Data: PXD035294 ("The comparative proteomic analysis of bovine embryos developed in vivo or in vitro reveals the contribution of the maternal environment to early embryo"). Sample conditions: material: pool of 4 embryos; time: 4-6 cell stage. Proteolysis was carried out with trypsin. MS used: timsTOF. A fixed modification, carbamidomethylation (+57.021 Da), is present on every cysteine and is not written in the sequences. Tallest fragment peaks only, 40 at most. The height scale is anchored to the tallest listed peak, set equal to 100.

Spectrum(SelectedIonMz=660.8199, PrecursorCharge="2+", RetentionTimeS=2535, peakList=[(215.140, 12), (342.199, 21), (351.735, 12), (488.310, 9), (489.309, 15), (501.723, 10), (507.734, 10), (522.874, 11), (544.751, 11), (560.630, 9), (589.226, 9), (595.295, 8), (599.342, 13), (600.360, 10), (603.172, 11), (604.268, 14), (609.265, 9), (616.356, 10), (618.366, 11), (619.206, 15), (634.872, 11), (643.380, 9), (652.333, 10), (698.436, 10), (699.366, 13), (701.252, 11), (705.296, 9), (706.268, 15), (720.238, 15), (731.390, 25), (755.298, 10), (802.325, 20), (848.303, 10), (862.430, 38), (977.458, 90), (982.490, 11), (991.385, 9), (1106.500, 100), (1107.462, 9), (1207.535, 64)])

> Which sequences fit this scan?
ITEDMDQVELK (confident)

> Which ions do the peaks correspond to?
| m/z | ion |
|---|---|
| 488.310 | y4+ |
| 616.356 | y5+ |
| 731.390 | y6+ |
| 862.430 | y7+ |
| 977.458 | y8+ |
| 1106.500 | y9+ |
| 1207.535 | y10+ |
| 604.268 | y10++ |
| 215.140 | b2+ |
| 599.342 | y5-NH3+ |
| 544.751 | y9-H2O++ |
| 342.199 | int(VEL) |

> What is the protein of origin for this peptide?
DnaJ heat shock protein family (Hsp40) member A4 (DNAJA4, F1N6Q0), residues 537 to 547.

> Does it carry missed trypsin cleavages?
None.

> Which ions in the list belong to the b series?
b2.

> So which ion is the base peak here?
mz=1106.500; ion=y9+; description=the last 9 residues (EDMDQVELK), charge 1+